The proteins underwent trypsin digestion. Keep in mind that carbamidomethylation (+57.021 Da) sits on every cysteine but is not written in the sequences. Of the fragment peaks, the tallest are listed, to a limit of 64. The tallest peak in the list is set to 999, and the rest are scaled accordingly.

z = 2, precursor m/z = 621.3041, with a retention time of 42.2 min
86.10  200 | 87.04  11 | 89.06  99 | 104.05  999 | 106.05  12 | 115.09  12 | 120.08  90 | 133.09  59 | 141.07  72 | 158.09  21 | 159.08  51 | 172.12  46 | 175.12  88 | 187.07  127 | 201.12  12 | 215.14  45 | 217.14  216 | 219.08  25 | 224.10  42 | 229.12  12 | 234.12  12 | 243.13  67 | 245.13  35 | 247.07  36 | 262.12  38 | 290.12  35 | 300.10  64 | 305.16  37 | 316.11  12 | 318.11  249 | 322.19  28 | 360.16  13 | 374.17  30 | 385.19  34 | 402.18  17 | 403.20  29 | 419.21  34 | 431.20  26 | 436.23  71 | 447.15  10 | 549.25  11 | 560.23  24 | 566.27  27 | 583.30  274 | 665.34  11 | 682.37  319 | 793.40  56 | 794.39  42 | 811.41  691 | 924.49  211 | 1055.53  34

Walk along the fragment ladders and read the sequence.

Precursor (2+) at m/z 621.3041: neutral mass 1240.594 Da.

The y-ion series, read from the C-terminus, with a start of 19.018 (water plus a proton):
y1 175.12: +156.10 = R
y2 322.19: +147.07 = F
y3 436.23: +114.04 = N
y4 583.30: +147.07 = F
y5 682.37: +99.07 = V
y6 811.41: +129.04 = E
y7 924.49: +113.08 = L/I
y8 1055.53: +131.04 = M
Whole peptide (MH+) minus the last y ion: 186.07 = a gap, perhaps W, or A + D, or E + G

b fragments, read from the N-terminus, starting with one proton (1.007):
b(n) 187.07: +186.06 = a gap, perhaps W, or A + D, or E + G
b(n) 318.11: +131.04 = M
b(n) 431.20: +113.09 = L/I
b(n) 560.23: +129.03 = E

Combined: <gap 186.06>MLEVFNFR. These steps give only the mass of each gap. I and L are not distinguished.

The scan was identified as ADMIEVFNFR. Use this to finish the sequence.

- AD: calculated 186.064, observed 186.06
Whole peptide: calculated 1240.591 Da, measured 1240.594.

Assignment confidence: 99%
Interpreted peaks: 86.10 [L/I immonium] | 104.05 [M immonium] | 120.08 [F immonium] | 158.09 [y1-NH3] | 159.08 [a2] | 175.12 [y1] | 187.07 [b2] | 201.12 [int EV-CO] | 215.14 [int IE-CO] | 217.14 [int MI-CO] | 219.08 [int DM-CO] | 229.12 [int EV] | 234.12 [int FN-CO] | 243.13 [int IE] | 245.13 [int MI] | 247.07 [int DM] | 262.12 [int FN] | 290.12 [a3] | 300.10 [b3-H2O] | 305.16 [y2-NH3] | 318.11 [b3] | 322.19 [y2] | 360.16 [int DMI] | 374.17 [int MIE] | 403.20 [a4] | 419.21 [y3-NH3] | 431.20 [b4] | 436.23 [y3] | 560.23 [b5] | 566.27 [y4-NH3] | 583.30 [y4] | 665.34 [y5-NH3] | 682.37 [y5] | 793.40 [y6-H2O] | 811.41 [y6] | 924.49 [y7] | 1055.53 [y8]